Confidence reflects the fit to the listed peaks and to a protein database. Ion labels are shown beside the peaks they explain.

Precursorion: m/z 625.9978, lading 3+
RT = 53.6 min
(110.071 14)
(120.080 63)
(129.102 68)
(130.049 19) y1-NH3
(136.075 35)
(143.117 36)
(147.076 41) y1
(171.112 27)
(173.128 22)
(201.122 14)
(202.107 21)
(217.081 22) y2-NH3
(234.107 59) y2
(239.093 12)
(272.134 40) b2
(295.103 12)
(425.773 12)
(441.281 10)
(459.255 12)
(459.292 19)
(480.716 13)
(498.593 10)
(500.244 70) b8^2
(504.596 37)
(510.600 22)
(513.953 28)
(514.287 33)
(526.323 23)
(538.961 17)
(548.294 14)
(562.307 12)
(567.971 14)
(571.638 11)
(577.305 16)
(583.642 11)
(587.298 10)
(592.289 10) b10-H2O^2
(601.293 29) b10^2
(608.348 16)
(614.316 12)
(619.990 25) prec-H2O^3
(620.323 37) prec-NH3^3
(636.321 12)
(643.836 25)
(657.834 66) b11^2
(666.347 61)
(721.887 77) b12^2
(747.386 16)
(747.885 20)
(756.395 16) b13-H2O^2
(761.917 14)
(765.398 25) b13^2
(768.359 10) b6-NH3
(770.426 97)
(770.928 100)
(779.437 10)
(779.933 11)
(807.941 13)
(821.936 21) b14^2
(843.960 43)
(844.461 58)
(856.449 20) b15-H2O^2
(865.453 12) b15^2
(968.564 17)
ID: RDRDLEVDTTLKSLSQ
Est. probability: 99%
Alternative assignments: none
Modifications: none
Mass error: +1.0 ppm
Explained intensity: 34%
Cleavages seen: 8 of 15
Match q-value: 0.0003
From protein: Collagen alpha-1(I) chain (COL1A1, P02452)
Position in protein: 1225-1240
Species: Homo sapiens
Residues the ladder does not order: R1-D2, R3-D8

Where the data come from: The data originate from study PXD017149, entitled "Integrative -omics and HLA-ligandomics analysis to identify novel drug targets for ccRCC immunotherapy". Sample organism: Homo sapiens. Sample details: material: tumor tissue; clinical group: clear cell renal cell carcinoma; extract: HLA class II peptides (Tü39 and L243 immunoprecipitation). Sample preparation did not include digestion with a protease. Which instrument and fragmentation? LTQ Orbitrap and HCD.